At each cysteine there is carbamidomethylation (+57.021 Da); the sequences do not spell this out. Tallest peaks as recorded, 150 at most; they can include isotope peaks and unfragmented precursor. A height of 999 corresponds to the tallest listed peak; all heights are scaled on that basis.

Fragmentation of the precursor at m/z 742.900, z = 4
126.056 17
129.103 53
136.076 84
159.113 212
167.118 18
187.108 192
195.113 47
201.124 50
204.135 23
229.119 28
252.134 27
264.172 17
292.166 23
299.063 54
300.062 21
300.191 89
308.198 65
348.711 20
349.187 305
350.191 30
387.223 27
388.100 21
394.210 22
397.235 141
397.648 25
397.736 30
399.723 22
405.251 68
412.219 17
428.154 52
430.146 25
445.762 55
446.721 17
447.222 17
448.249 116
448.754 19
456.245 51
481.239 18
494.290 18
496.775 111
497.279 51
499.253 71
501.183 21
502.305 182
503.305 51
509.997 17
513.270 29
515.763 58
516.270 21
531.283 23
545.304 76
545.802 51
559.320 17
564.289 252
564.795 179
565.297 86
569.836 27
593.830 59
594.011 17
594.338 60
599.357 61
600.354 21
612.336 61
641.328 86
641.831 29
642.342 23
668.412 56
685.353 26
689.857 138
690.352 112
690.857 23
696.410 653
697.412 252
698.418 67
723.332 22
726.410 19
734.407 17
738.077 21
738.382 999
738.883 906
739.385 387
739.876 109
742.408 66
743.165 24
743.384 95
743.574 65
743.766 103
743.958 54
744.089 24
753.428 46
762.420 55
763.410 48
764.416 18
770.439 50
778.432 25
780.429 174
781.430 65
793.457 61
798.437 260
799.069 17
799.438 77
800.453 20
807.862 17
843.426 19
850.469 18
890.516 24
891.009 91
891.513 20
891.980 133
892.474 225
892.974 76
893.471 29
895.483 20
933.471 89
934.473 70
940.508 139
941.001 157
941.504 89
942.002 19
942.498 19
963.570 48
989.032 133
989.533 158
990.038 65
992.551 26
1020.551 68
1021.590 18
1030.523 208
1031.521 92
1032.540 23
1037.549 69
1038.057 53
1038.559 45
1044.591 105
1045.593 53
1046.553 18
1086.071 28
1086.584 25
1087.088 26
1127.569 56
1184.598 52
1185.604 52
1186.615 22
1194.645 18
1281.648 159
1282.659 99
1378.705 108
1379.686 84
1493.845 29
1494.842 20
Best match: SVLSSGPGLPPPPPPLPPPGPPPLFENEGK
P(correct): 0.90
PTMs: none | Explained intensity: 63% | Bond coverage: 20 of 29 | Species: Homo sapiens | Precursor neutral mass: 2967.571 Da
Labelled peaks:
129.103: y(1)-H2O
159.113: a(2)
167.118: internal PP-CO
187.108: b(2)
195.113: internal PP
201.124: internal LS
204.135: y(2)
252.134: internal PPG
292.166: internal PPP
300.191: b(3)
308.198: internal LPP
349.187: internal PPPG
350.191: internal PPPG 13C
387.223: b(4)
405.251: internal LPPP
447.222: y(4)
456.245: b(5)-H2O
502.305: internal PPPPL
503.305: internal PPPPL 13C
513.270: b(6)-H2O
515.763: y(9)^2
531.283: b(6)
564.289: y(10)^2
564.795: y(10)^2 13C
565.297: y(10)^2 13C2
599.357: internal PPPPPL
641.328: y(12)^2
641.831: y(12)^2 13C
685.353: b(8)
689.857: y(13)^2
723.332: y(6)
738.382: y(14)^2
738.883: y(14)^2 13C
739.385: y(14)^2 13C2
770.439: a(9)
780.429: b(9)-H2O
781.430: b(9)-H2O 13C
798.437: b(9)
799.438: b(9) 13C
891.980: y(17)^2
892.474: y(17)^2 13C
892.974: y(17)^2 13C2
893.471: y(17)^2 13C3
895.483: b(10)
933.471: y(8)
934.473: y(8) 13C
940.508: y(18)^2
989.032: y(19)^2
989.533: y(19)^2 13C
990.038: y(19)^2 13C2
992.551: b(11)
1030.523: y(9)
1031.521: y(9) 13C
1037.549: y(20)^2
1038.057: y(20)^2 13C
1038.559: y(20)^2 13C2
1086.071: y(21)^2
1127.569: y(10)
1184.598: y(11)
1185.604: y(11) 13C
1186.615: y(11) 13C2
1281.648: y(12)
1282.659: y(12) 13C
1378.705: y(13)
1493.845: b(16)
1494.842: b(16) 13C

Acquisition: Sample species: Homo sapiens. Fragmentation by HCD.